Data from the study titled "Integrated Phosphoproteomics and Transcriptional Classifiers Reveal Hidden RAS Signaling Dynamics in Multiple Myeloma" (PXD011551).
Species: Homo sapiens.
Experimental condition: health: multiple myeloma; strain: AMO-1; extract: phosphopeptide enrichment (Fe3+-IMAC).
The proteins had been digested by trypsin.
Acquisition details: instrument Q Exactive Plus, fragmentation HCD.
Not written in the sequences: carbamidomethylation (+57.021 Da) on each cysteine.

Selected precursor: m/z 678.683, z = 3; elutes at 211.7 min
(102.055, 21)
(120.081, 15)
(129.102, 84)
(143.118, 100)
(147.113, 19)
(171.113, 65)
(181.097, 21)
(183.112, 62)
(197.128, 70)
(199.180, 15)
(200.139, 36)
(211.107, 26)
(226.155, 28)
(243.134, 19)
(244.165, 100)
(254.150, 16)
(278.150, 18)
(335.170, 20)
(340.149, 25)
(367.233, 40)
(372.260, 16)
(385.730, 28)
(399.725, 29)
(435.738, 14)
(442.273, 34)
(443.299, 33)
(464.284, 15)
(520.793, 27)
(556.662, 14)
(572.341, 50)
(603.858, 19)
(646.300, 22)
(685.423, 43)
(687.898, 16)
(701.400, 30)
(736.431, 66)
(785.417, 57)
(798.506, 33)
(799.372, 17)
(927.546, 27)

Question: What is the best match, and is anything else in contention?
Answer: GLLT[Phospho]PPAS[Phospho]PLELLEAKPK
Reliability: 99%

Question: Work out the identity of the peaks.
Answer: 102.055 immonium E; 129.102 y1-H2O+; 143.118 a2+; 147.113 y1+; 171.113 b2+; 200.139 AK internal; 226.155 y2-H2O+; 243.134 LE internal; 244.165 y2+; 367.233 b4-H3PO4+; 372.260 y3+; 443.299 y4+; 572.341 y5+; 603.858 y11-H3PO4++; 685.423 y6+; 687.898 y13-H3PO4++; 736.431 y14-H3PO4++; 785.417 y14++; 798.506 y7+; 799.372 b8-H3PO4+; 927.546 y8+

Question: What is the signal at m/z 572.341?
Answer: For m/z 572.341, the assignment is y5+: the last 5 residues (EAKPK), charge 1+.

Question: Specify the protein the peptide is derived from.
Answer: Krueppel-like factor 2 (KLF2, Q9Y5W3), residues 241 to 258.

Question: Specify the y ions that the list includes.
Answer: y1, y2, y3, y4, y5, y6, y7, y8 and y14.

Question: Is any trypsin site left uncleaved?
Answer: None were missed.